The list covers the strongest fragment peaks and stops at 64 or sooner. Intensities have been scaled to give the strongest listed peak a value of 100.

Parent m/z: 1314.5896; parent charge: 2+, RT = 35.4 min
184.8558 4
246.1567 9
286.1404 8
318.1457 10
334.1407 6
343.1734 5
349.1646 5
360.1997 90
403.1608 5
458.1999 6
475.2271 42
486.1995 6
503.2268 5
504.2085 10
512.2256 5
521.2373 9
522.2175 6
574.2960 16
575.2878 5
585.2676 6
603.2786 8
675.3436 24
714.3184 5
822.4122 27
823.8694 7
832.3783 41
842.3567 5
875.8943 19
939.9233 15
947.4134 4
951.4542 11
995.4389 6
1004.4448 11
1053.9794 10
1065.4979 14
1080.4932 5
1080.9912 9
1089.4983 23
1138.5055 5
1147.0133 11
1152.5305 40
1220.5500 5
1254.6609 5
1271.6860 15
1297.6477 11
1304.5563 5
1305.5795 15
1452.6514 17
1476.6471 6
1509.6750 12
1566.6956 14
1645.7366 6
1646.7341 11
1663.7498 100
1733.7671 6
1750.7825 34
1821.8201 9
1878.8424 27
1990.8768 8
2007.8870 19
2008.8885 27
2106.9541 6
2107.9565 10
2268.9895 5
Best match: TSFN[Deamidated]AVEGASPGGHYSNEFTVDNAR (secure, 98%)
Modifications: deamidation on N4 | Elemental formula: C112H162N32O42 | Precursor error: +4.6 ppm | Bond coverage: 21 of 24 | Source protein: Short chain amide porin (NITINOP_2921, A0A0S4KUZ2) | Position in protein: 54-78 | Taxon: Candidatus Nitrospira | Observed mass: 2627.165 Da | Residues the ladder does not order: T1-S2, H14-Y15, A24-R25
Annotation: 246.1567 (y2), 286.1404 (N[Deamidated]AV internal), 318.1457 (b3-H2O), 334.1407 (FN[Deamidated]A internal), 343.1734 (y3-NH3), 349.1646 (PGGH internal), 360.1997 (y3), 458.1999 (y4-NH3), 475.2271 (y4), 504.2085 (b5-H2O), 512.2256 (PGGHY internal), 522.2175 (b5), 574.2960 (y5), 603.2786 (b6-H2O), 675.3436 (y6), 822.4122 (y7), 823.8694 (y15-NH3++), 832.3783 (y15++), 875.8943 (y16++), 939.9233 (y18++), 947.4134 (b10-H2O), 951.4542 (y8), 995.4389 (y19-H2O++), 1004.4448 (y19++), 1053.9794 (y20++), 1065.4979 (y9), 1080.4932 (y21-H2O++), 1080.9912 (y21-NH3++), 1089.4983 (y21++), 1138.5055 (y22-NH3++), 1147.0133 (y22++), 1152.5305 (y10), 1220.5500 (y23++), 1305.5795 (p-H2O++), 1452.6514 (y12), 1476.6471 (b15), 1509.6750 (y13), 1566.6956 (y14), 1645.7366 (y15-H2O), 1646.7341 (y15-NH3), 1663.7498 (y15), 1733.7671 (y16-NH3), 1750.7825 (y16), 1821.8201 (y17), 1878.8424 (y18), 2007.8870 (y19), 2008.8885 (y19 isotope), 2106.9541 (y20), 2107.9565 (y20 isotope), 2268.9895 (b22)

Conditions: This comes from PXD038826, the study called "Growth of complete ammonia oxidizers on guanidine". Sample from Candidatus Nitrospira inopinata. Enzyme: trypsin. Measured on Q Exactive HF (HCD).